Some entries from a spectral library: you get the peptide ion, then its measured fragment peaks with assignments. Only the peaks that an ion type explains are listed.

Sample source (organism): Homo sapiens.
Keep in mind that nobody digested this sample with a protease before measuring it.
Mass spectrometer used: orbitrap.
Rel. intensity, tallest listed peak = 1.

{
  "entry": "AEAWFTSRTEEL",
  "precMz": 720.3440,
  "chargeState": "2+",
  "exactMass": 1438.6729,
  "msms": [[120.081, 0.13, "immonium F"], [132.102, 0.07, "y1"], [159.092, 0.47, "immonium W"], [173.092, 0.28, "a2"], [201.087, 0.51, "b2"], [230.129, 0.13, "internal-AW-28"], [243.134, 0.08, "y2-18"], [258.124, 0.16, "internal-AW"], [272.125, 0.18, "b3"], [430.208, 0.03, "a4"], [458.202, 0.04, "b4"], [647.337, 0.05, "y5"], [734.367, 0.16, "y6"], [817.405, 0.05, "y7-18"], [835.415, 0.54, "y7"], [964.472, 0.10, "y8-18"], [982.483, 1.00, "y8"], [1151.547, 0.09, "a10"], [1168.562, 0.33, "y9"], [1179.546, 0.05, "b10"], [1239.599, 0.28, "y10"]]
}
P(correct): 99%